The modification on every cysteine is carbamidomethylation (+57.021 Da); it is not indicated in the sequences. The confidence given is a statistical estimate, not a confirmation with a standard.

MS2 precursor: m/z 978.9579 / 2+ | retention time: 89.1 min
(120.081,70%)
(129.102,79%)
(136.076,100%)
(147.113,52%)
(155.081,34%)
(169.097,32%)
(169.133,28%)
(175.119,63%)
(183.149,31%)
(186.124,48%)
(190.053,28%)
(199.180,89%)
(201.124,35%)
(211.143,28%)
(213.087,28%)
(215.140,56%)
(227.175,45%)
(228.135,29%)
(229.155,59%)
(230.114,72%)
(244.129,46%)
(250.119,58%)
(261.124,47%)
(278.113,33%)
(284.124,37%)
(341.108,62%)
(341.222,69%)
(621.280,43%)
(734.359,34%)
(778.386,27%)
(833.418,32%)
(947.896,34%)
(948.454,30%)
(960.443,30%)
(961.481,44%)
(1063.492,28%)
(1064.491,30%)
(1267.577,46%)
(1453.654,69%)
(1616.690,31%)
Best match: LINYGEGFDDVIEESEK
Confidence in the match: high
Mods: none; Chemical formula: C86H129N19O33; Precursor error: +0.6 ppm; Explained intensity: 53%; Backbone bonds with an ion: 10 of 16; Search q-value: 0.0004; Neutral mass: 1955.901 Da; Order taken from the database: G5-E6, G7-F8, E13-E16
Annotation: y1 at 147.113, y5 at 621.280, y6 at 734.359, y7 at 833.418, y8 at 948.454, y9 at 1063.492, y11 at 1267.577, y13 at 1453.654, y14 at 1616.690, b2 at 227.175, b3 at 341.222, y1-H2O at 129.102, a2 at 199.180, int. IN at 228.135, int. NY-CO at 250.119, int. NY at 278.113, imm F at 120.081, imm Y at 136.076, y9 iso1 at 1064.491

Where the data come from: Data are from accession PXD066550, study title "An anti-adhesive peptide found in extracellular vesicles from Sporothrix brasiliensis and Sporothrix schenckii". Source species: Sporothrix sp. The digestion used trypsin. Fragmentation was carried out by HCD, with Orbitrap Exploris 480 as the instrument.